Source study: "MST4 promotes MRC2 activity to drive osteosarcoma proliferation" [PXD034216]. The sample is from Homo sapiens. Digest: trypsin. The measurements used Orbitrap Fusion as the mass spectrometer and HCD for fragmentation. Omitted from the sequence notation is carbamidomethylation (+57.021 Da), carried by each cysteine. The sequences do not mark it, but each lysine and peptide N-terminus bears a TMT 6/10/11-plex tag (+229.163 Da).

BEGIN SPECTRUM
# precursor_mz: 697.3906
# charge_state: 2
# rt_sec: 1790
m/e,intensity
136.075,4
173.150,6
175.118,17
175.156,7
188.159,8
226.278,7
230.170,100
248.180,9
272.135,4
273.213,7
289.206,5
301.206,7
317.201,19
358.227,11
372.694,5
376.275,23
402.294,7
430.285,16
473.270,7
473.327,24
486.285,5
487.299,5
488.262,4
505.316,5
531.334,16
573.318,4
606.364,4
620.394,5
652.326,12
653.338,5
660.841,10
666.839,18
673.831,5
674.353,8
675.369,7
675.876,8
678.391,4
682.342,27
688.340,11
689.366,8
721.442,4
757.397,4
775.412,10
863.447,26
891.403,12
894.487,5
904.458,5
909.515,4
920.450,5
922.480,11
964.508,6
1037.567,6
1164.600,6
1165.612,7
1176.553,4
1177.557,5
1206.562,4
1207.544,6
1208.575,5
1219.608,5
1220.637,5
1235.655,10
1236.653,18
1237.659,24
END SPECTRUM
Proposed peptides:
  SLTPCTEK (secure, 99%)
Modified residues: only the fixed ones
Formula: C54[13C]8H106N12[15N]2O19S
Calculated monoisotopic mass: 1392.7688 Da
Bonds covered: 6 of 7
Organism: Homo sapiens
Precursor neutral mass: 1392.767 Da
Residues whose order the peaks leave open: P4-C5
Identified fragments:
mz,ion
230.170,intact tag
289.206,a1
317.201,b1
376.275,y1
402.294,a2
430.285,b2
505.316,y2
531.334,b3
606.364,y3
863.447,y5